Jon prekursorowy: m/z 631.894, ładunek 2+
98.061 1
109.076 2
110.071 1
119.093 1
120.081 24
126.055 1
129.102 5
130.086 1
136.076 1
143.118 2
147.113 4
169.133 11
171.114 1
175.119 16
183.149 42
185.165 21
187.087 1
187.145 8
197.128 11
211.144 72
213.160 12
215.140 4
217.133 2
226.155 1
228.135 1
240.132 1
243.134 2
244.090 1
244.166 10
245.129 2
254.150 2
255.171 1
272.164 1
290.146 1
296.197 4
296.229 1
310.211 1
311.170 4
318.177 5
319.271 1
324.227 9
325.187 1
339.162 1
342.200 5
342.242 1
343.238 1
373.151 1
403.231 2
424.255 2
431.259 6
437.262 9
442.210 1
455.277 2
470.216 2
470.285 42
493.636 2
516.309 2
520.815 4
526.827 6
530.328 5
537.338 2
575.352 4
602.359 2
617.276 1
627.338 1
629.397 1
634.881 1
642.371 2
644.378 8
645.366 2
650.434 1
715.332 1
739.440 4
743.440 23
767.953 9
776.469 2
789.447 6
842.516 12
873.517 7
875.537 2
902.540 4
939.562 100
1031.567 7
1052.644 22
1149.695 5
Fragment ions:
y(1) +R: 175.119
y(2) +D: 290.146
y(3) +L: 403.231
y(4) +L: 516.309
y(5) +Q: 644.378
y(6) +V: 743.440
y(7) +V: 842.516
y(8) +P: 939.562
y(8)++: 470.285
y(9) +L: 1052.644
y(9)++: 526.827
y(10) +P: 1149.695
y(10)++: 575.352
b(2) +LP: 211.144
b(3) +L: 324.227
a(2): 183.149
a(3): 296.229
internal-PV-CO: 169.133
internal-PV: 197.128
internal-VQ: 228.135
internal-PVV: 296.197
internal-LPV: 310.211
internal-LLD: 342.200
internal-PVVQ: 424.255
internal-PVVQL: 537.338
Possible identities:
1) LPLPVVQLLDR (99%)
Modified residues: none; Chemical formula: C59H103N15O15; Theoretical neutral mass: 1261.7758 Da; Source protein: All-trans-retinol 13,14-reductase (RETSAT, Q6NUM9); Taxon: Homo sapiens

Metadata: The biological source of the sample is Homo sapiens. Recorded for this sample: run type: fraction series; strain: Hep3B; material: cells; health: hepatocellular carcinoma; method: Q Exactive, data-dependent LC-MS/MS; fraction: fraction 18. The experiment used HCD for fragmentation.